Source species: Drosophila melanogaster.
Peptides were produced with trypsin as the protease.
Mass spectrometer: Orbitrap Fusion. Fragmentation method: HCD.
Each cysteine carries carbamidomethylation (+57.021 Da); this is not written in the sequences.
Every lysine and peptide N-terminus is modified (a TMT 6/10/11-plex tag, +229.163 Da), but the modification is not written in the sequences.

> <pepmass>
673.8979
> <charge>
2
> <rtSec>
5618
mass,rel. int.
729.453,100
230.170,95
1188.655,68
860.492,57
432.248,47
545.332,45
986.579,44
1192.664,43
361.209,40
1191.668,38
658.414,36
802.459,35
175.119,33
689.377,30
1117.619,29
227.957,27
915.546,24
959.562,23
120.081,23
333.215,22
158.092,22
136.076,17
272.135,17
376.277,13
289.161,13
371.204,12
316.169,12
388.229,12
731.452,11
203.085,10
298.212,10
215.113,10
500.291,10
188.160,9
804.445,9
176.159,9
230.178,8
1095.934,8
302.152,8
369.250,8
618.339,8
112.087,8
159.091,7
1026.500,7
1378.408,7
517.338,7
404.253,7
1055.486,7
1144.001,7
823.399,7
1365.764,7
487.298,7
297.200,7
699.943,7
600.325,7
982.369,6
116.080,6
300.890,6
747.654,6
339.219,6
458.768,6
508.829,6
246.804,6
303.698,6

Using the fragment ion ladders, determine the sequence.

The neutral mass of the precursor (m/z 673.8979, 2+) is 1345.781 Da.

y series, C-terminal end first, starting from the mass of water plus a proton (19.018):
y1 175.119: +156.101 = R
y ion 289.161: +114.042 = a gap consistent with N, or G + G
y ion 388.229: +99.068 = V
y ion 487.298: +99.069 = V
y ion 618.339: +131.041 = M
y ion 689.377: +71.038 = A
y ion 802.459: +113.082 = L/I
y ion 915.546: +113.087 = L/I
y ion 986.579: +71.033 = A
The gap from the last y ion to the whole peptide (MH+) is 360.21, which corresponds to M with the terminal +229.16

Series: b; read from: N-terminus; start: a proton (1.007):
b1 361.209: +360.202 = M with the terminal +229.16
b2 432.248: +71.039 = A
b3 545.332: +113.084 = L/I
b4 658.414: +113.082 = L/I
b5 729.453: +71.039 = A
b6 860.492: +131.039 = M
b7 959.562: +99.070 = V

Result: MALLAMVV{114.042}R, incomplete where a mass is shown. L stands for leucine or isoleucine, which have the same mass.

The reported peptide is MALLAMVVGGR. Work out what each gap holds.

114.042 Da is GG, whose residues add up to 114.043.
The whole peptide comes to 1345.778 Da, against 1345.781 measured.

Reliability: 0.99
Assignments: 112.087: immonium R-NH3, 158.092: y1-NH3, 175.119: y1, 203.085: int(AM), 215.113: y2-NH3, 230.170: intact tag, 272.135: y3-NH3, 289.161: y3, 298.212: int(ALL), 302.152: int(AMV), 316.169: int(LAM), 333.215: a1, 361.209: b1, 369.250: int(ALLA), 371.204: y4-NH3, 388.229: y4, 404.253: a2, 432.248: b2, 487.298: y5, 517.338: a3, 545.332: b3, 618.339: y6, 658.414: b4, 689.377: y7, 729.453: b5, 802.459: y8, 860.492: b6, 915.546: y9, 959.562: b7, 986.579: y10